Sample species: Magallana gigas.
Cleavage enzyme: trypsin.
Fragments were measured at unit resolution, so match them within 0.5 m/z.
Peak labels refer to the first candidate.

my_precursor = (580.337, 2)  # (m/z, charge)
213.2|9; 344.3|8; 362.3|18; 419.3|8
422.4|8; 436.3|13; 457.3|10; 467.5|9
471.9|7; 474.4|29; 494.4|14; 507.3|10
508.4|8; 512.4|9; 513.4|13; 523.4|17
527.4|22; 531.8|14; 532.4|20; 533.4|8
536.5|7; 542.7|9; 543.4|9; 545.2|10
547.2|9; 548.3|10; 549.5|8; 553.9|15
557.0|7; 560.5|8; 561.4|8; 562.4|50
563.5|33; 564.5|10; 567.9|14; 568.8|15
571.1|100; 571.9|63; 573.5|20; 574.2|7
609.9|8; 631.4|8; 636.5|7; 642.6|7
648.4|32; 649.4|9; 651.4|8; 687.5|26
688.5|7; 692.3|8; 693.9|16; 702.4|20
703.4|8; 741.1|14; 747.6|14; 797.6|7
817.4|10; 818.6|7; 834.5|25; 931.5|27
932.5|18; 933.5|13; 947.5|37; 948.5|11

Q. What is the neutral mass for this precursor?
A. 1158.659 Da, the result of (m/z minus 1.00728) times 2.

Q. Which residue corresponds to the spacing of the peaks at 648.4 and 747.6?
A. Subtraction gives 99.2, which matches the residue mass of valine (V) (99.1).

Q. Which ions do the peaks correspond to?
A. 213.2 b2; 419.3 y4; 474.4 y9^2; 494.4 b5-18; 512.4 b5; 547.2 y5; 571.1 precursor-18^2; 631.4 y6-17; 648.4 y6; 649.4 y6 M+1; 747.6 y7; 817.4 y8-17; 834.5 y8; 947.5 y9; 948.5 y9 M+1

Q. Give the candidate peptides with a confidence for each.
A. IVISVTQTGNK
How sure: firm
Lower-ranked matches: none close